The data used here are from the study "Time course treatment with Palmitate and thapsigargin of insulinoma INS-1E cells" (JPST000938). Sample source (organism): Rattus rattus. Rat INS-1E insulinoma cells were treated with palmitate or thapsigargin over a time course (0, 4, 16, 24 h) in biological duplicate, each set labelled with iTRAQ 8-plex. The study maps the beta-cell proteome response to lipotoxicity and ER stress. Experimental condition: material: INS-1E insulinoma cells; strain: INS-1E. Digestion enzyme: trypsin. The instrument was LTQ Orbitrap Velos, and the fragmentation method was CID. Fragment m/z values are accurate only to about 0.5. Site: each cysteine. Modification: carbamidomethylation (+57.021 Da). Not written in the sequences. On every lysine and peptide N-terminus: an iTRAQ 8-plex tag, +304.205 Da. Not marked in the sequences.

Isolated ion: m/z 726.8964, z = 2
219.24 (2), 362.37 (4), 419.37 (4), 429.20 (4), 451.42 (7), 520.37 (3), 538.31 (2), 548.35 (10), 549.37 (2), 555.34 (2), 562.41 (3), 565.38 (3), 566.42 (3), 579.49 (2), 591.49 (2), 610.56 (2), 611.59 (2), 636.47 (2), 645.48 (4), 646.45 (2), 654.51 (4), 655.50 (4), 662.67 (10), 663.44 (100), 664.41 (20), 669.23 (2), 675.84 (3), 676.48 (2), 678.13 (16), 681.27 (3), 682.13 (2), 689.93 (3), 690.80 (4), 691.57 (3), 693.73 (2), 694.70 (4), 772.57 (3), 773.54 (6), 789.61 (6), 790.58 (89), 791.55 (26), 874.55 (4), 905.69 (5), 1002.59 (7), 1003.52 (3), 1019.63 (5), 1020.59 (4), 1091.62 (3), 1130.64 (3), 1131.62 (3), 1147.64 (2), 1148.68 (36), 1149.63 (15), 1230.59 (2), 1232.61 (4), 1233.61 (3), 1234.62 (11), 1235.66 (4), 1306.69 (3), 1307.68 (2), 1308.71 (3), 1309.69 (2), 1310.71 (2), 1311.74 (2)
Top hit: GGEDPNQK 0.99
Elemental formula: C47[13C]14H101N17[15N]2O21
Theoretical neutral mass: 1451.7830 Da
Precursor mass error: -3.3 ppm
Bonds covered: 6 of 7
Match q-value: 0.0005
Measured neutral mass: 1451.778 Da
Explained peaks: 451.42 = y1, 579.49 = y2, 790.58 = y4, 905.69 = y5, 1091.62 = y7, 362.37 = b1, 419.37 = b2, 548.35 = b3, 663.44 = b4, 874.55 = b6, 1002.59 = b7, 562.41 = y2-NH3, 676.48 = y3-NH3, 772.57 = y4-H2O, 773.54 = y4-NH3, 645.48 = b4-H2O, 520.37 = a3, 549.37 = b3 iso1, 664.41 = b4 iso1, 791.55 = y4 iso1, 1003.52 = b7 iso1